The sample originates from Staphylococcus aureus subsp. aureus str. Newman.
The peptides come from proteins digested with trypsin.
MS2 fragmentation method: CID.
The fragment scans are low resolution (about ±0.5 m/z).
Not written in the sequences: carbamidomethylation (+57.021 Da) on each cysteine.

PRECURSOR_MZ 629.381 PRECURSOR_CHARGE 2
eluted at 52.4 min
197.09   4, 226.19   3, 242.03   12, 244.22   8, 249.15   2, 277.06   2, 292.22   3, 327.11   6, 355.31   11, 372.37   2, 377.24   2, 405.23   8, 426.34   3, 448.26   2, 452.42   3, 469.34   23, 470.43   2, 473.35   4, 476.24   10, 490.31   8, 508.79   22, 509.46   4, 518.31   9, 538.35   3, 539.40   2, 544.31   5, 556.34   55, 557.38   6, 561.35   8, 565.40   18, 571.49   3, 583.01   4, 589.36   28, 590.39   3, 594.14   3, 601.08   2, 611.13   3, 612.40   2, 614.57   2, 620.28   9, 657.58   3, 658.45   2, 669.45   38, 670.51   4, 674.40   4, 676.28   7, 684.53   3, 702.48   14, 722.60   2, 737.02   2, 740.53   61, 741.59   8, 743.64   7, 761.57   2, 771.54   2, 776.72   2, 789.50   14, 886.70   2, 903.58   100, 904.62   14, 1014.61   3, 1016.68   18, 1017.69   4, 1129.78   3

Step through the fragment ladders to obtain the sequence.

The precursor's neutral mass is 1256.747 Da, given m/z 629.381 and charge 2+.

y ions: C-terminus first, starting mass water plus a proton (19.018):
y2 244.22: +225.20 = a gap, perhaps K/Q + P
y3 372.37: +128.15 = K/Q
y4 469.34: +96.97 = P
y5 556.34: +87.00 = S
y6 669.45: +113.11 = L/I
y7 740.53: +71.08 = A
y8 903.58: +163.05 = Y
y9 1016.68: +113.10 = L/I
y10 1129.78: +113.10 = L/I
Step from the last y ion to MH+: 127.97 = a gap, perhaps K/Q, or A + G

b ions: N-terminus first, starting mass one proton (1.007):
b? 242.03: +241.02 = a gap, perhaps K/Q + L/I
b? 355.31: +113.28 = L/I
b? 518.31: +163.00 = Y
b? 589.36: +71.05 = A
b? 702.48: +113.12 = L/I
b? 789.50: +87.02 = S
b? 1014.61: +225.11 = a gap, perhaps K/Q + P
From the final b ion to the whole peptide (MH+ minus water): 225.13 = a gap, perhaps K/Q + P

Combined: [gap 127.97]LLYALSP(K/Q)[gap 225.20]. These steps give only the mass of each gap. I and L are not distinguished.

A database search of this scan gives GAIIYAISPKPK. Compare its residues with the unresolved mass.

GA accounts for the 127.97 gap (calc. 128.059).
PK accounts for the 225.20 gap (calc. 225.148).
Total: 1256.749 Da calculated, 1256.747 Da from the precursor.

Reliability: 0.99
Annotation: 226.19 (y_2-H2O), 242.03 (b_3), 244.22 (y_2), 355.31 (b_4), 372.37 (y_3), 469.34 (y_4), 470.43 (y_4+i), 490.31 (a_5), 508.79 (y_9²⁺), 518.31 (b_5), 538.35 (y_5-H2O), 556.34 (y_5), 557.38 (y_5+i), 561.35 (a_6), 565.40 (y_10²⁺), 571.49 (b_6-H2O), 589.36 (b_6), 590.39 (b_6+i), 601.08 (y_11²⁺), 620.28 (prec-H2O²⁺), 669.45 (y_6), 670.51 (y_6+i), 684.53 (b_7-H2O), 702.48 (b_7), 722.60 (y_7-H2O), 740.53 (y_7), 741.59 (y_7+i), 771.54 (b_8-H2O), 789.50 (b_8), 903.58 (y_8), 904.62 (y_8+i), 1014.61 (b_10), 1016.68 (y_9), 1017.69 (y_9+i), 1129.78 (y_10)